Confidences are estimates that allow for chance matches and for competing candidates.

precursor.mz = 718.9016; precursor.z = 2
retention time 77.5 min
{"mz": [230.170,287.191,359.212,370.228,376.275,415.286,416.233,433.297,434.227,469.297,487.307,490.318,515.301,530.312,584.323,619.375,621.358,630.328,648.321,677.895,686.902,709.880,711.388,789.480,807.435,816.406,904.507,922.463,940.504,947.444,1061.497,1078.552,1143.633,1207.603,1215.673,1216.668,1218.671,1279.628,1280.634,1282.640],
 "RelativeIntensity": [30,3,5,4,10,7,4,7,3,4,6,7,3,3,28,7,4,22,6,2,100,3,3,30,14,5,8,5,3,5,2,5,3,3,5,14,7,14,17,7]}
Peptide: [TMT6plex]-GM[Oxidation]VN[Deamidated]GLWGK[TMT6plex]
Certainty: 99%
Runners-up: none
Modifications: a TMT 6/10/11-plex tag on the N-terminus, oxidation on M2, deamidation on N4 and a TMT 6/10/11-plex tag on K9
Elemental formula: C59[13C]8H107N13[15N]2O17S
Monoisotopic mass: 1435.7899 Da
Mass error: -0.9 ppm
Intensity explained: 60%
Bond coverage: 7 of 8
Organism: Felis catus
Measured neutral mass: 1435.789 Da
Peak labels: 376.275 (y1), 433.297 (y2), 619.375 (y3), 789.480 (y5), 904.507 (y6), 287.191 (b1), 434.227 (b2), 648.321 (b4), 415.286 (y2-H2O), 370.228 (b2-CH4SO), 469.297 (b3-CH4SO), 584.323 (b4-CH4SO), 940.504 (b7-CH4SO), 686.902 (precursor-CH4SO++), 230.170 (tag ion)

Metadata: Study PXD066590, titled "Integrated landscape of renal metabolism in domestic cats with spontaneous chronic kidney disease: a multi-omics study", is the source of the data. Sample: Felis catus. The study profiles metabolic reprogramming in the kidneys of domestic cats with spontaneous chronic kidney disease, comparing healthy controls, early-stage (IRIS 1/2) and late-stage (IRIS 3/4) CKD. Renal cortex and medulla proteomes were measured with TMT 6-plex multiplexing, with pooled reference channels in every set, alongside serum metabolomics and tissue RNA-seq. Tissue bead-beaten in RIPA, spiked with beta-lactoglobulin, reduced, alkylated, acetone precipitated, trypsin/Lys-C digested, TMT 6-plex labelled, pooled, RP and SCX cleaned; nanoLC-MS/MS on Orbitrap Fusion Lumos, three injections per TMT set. Recorded for this sample: material: kidney medulla. The proteins underwent trypsin digestion. The spectra were recorded on Orbitrap Fusion Lumos.